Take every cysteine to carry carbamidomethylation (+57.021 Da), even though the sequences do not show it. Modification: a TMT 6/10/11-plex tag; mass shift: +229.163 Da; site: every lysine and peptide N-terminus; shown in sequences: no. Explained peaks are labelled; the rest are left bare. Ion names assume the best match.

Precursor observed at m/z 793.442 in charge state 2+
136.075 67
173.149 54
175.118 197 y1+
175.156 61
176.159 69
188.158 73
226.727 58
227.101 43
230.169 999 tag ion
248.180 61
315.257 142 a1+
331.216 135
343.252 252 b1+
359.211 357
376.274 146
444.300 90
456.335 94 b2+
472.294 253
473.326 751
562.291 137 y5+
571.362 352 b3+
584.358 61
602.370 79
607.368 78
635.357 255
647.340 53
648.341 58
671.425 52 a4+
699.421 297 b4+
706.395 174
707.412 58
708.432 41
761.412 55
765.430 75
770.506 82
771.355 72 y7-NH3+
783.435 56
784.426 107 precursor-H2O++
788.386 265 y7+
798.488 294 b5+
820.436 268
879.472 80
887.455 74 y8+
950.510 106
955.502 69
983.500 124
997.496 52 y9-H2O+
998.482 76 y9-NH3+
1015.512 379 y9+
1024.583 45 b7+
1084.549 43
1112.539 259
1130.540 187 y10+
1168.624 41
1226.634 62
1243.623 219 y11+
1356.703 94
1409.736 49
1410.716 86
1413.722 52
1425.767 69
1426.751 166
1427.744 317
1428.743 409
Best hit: LIDQVPESNSVR, strong, 90%
Chemical formula: C65[13C]4H117N18[15N]O23 | Calculated mass: 1584.8674 Da | Matched intensity: 43% | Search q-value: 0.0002

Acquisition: Sample from Arabidopsis thaliana. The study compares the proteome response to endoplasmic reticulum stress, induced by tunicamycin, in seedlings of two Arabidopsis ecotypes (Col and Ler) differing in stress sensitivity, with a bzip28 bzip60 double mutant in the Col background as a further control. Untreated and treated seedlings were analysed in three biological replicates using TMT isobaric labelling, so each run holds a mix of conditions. Sample conditions: material: whole seedlings. Protease for the digest: trypsin. The instrument was Q Exactive, and the fragmentation method was HCD.